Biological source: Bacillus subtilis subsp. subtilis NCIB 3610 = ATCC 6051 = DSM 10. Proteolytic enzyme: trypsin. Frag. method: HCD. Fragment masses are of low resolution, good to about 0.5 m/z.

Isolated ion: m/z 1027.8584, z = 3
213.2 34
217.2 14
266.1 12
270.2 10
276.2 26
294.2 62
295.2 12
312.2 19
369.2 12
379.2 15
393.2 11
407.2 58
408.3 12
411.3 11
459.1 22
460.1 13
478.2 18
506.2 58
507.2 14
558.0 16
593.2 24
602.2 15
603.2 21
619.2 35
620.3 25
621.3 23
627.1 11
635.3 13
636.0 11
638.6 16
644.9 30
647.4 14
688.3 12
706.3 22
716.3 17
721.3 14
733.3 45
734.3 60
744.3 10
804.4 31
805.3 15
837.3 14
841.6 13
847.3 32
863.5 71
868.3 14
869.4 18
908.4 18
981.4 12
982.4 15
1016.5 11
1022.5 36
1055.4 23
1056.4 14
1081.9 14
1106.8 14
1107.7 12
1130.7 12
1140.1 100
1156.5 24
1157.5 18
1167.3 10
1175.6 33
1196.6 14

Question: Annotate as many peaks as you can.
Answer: 593.2 y5, 706.3 y6, 837.3 y7, 908.4 y8, 1055.4 y9, 1156.5 y10, 647.4 y11^2+, 841.6 y15^2+, 982.4 y28^3+, 294.2 b3, 407.2 b4, 619.2 b6, 733.3 b7, 804.4 b8, 744.3 b15^2+, 688.3 y6-H2O, 716.3 b7-NH3, 266.1 a3, 478.2 a5, 506.2 y4 or b5, 408.3 b4 13C, 805.3 b8 13C, 1056.4 y9 13C, 1157.5 y10 13C

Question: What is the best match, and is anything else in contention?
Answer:
  HGVIVINAPNGNTISTAEHTFAMISSLMR (99%)

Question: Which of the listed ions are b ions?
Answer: b3, b4, b6, b7, b8 and b15.

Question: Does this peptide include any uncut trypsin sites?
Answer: No missed sites.

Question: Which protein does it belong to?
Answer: D-3-phosphoglycerate dehydrogenase (serA, P35136), residues 84 to 112.